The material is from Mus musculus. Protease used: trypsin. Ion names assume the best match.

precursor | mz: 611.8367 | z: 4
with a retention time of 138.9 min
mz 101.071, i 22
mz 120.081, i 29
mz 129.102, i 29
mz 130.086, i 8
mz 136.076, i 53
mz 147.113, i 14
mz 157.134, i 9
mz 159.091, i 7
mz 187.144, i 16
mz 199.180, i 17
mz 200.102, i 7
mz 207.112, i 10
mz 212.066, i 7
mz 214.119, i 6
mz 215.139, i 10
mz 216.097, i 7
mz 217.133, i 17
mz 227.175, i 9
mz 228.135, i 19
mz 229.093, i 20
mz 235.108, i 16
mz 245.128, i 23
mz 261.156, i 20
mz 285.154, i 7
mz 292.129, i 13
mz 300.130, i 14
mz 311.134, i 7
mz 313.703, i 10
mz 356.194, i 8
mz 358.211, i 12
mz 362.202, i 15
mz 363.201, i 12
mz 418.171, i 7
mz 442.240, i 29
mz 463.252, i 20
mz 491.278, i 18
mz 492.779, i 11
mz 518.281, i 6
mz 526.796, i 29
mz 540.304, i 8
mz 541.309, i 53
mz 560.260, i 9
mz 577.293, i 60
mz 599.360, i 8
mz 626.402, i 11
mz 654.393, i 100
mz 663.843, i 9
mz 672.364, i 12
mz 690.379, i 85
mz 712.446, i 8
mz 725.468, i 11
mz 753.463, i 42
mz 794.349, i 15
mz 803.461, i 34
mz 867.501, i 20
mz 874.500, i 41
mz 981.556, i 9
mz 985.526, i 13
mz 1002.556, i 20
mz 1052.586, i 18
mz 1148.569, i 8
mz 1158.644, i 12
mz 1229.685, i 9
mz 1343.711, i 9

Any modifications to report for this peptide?
Negative.

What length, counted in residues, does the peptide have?
Peptide length = 23 residues.

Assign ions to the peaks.
ion	m/z
b6	654.393
y6	690.379
y5	577.293
imm(Y)	136.076
b5	541.309
b7	753.463
y8	874.500
y7	803.461
y1-18	129.102
b10^2	526.796
b4	442.240
imm(Q)	101.071
y2	261.156
int. NN	229.093
y4	463.252
y9	1002.556
b8	867.501
int. VQ	228.135
b10	1052.586
b9^2	491.278
int. IL-28	199.180
int. AY	235.108
y3	362.202
y1	147.113
int. NNA	300.130
int. YAG	292.129
y9-17	985.526
y11	1158.644
b13^2	672.364
y9-18^2	492.779
a6	626.402
a7	725.468
int. AY-28	207.112
b9	981.556
b13	1343.711
int. IL	227.175
b13-17^2	663.843
y12	1229.685
y1-17	130.086
int. AGVQ	356.194
int. QA	200.102
int. NT	216.097
int. GVQ	285.154
int. VN	214.119
b10-17^2	518.281

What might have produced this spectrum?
{"GRLDVLVNNAYAGVQAILNTTNK": "almost certain, 99%"}

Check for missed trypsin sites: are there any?
The peptide has 1, after R2.

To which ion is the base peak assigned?
m/z 654.393 is due to b6, that is, the first 6 residues (GRLDVL), charge 1+.